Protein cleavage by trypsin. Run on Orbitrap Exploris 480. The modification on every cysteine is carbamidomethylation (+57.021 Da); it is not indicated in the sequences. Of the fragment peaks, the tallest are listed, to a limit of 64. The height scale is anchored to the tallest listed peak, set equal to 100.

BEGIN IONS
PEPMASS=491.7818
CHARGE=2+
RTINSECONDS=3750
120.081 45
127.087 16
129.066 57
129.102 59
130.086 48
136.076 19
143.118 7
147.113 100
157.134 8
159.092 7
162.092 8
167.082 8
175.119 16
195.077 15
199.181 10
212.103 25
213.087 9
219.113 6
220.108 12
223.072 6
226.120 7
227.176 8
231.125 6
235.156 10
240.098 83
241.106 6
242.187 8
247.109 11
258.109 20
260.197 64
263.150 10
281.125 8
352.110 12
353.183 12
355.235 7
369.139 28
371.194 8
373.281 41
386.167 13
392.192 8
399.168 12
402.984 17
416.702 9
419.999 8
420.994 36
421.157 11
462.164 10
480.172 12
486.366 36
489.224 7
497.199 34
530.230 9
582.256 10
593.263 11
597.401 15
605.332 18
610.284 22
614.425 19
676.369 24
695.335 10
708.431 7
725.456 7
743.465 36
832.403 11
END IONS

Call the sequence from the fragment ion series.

The precursor m/z of 491.7818 at charge 2+ translates to a neutral mass of 981.549 Da.

y ions: C-terminus first, starting mass water plus a proton (19.018):
y1 147.113: +128.095 = K
y2 260.197: +113.084 = L/I
y3 373.281: +113.084 = L/I
y4 486.366: +113.085 = L/I
y5 614.425: +128.059 = Q
y6 743.465: +129.040 = E
Step from the last y ion to MH+: 239.09 = a gap of unknown composition

Start at 1.007 (a proton) and follow the b series from the N-terminus:
b ion 240.098: +239.091 = a gap of unknown composition
b ion 369.139: +129.041 = E
b ion 497.199: +128.060 = Q
b ion 610.284: +113.085 = L/I
MH+ minus water minus the last b ion: 354.26 = a gap of unknown composition

Sequence with mass gaps: [239.091]EQLLLK. Read L as L or I.

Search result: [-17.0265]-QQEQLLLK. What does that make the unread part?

[-17.0265]-QQ accounts for the 239.091 gap (calc. 239.091).
Calculated mass 981.549 Da; observed 981.549 Da.

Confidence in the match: confident, 99%
Fragment ions: 129.102 is y1-H2O; 130.086 is y1-NH3; 147.113 is y1; 199.181 is internal-LL-CO; 212.103 is a2; 223.072 is b2-NH3; 227.176 is internal-LL; 240.098 is b2; 242.187 is y2-H2O; 258.109 is internal-QE; 260.197 is y2; 353.183 is internal-EQL-H2O; 355.235 is internal-QLL; 369.139 is b3; 371.194 is internal-EQL; 373.281 is y3; 386.167 is internal-QEQ; 480.172 is b4-NH3; 486.366 is y4; 497.199 is b4; 597.401 is y5-NH3; 610.284 is b5; 614.425 is y5; 725.456 is y6-H2O; 743.465 is y6